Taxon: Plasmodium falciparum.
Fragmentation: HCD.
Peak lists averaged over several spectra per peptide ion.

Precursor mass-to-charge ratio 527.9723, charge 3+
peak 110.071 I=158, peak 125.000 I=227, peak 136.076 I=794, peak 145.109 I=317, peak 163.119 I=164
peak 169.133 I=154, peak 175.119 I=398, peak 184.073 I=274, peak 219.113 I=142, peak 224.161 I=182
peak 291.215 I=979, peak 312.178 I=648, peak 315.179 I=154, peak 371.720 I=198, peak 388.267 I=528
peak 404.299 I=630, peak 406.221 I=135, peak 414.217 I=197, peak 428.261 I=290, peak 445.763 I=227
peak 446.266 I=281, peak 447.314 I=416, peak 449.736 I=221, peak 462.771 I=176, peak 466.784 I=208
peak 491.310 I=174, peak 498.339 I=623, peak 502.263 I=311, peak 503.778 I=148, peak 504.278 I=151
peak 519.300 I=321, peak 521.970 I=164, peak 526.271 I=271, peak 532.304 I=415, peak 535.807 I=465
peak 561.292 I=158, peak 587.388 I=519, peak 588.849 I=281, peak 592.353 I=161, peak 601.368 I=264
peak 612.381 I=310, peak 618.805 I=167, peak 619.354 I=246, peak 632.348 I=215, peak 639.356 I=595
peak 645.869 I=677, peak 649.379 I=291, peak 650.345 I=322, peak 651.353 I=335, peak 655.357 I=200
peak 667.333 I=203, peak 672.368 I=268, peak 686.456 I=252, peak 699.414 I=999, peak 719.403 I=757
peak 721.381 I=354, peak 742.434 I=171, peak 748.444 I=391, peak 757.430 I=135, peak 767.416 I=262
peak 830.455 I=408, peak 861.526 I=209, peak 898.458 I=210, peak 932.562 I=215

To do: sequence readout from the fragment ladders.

For the precursor at m/z 527.9723 in charge state 3+, the neutral mass is 1580.895 Da.

y series (read from the C-terminus; start 19.018, water plus a proton):
y1 291.215: +272.197 = K(+144.10)
y2 447.314: +156.099 = R
y4 649.379: +202.065 = perhaps A + M, or C + V, or D + S (order unknown)
y5 748.444: +99.065 = V
y6 861.526: +113.082 = L/I
y7 932.562: +71.036 = A
End of the y ladder to MH+: 649.34 = an unread stretch

We read the b series from the N-terminus, starting from a proton (1.007):
b2 406.221: +405.214 = perhaps F + N, after taking off the terminal +144.10 (order unknown)
b3 519.300: +113.079 = L/I
b4 650.345: +131.045 = M
b5 721.381: +71.036 = A

So far the sequence reads {405.214}LMALV{202.065}RK(+144.10), with masses in place of the unread parts. Any L could be I.

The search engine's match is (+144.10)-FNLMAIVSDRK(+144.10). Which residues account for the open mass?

405.214 Da is (+144.10)-FN, whose residues add up to 405.213.
202.065 Da is SD, whose residues add up to 202.059.
The whole peptide comes to 1580.895 Da, against 1580.895 measured.

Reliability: 99%
Ion assignments: {"y(1)": 291.215, "y(2)": 447.314, "y(2)++": 224.161, "y(4)": 649.379, "y(5)": 748.444, "y(6)": 861.526, "y(7)": 932.562, "y(7)++": 466.784, "y(8)++": 532.304, "y(9)++": 588.849, "y(10)++": 645.869, "b(2)": 406.221, "b(3)": 519.300, "b(4)": 650.345, "b(5)": 721.381, "a(3)": 491.310, "prec-H2O+++": 521.970, "whole tag": 145.109}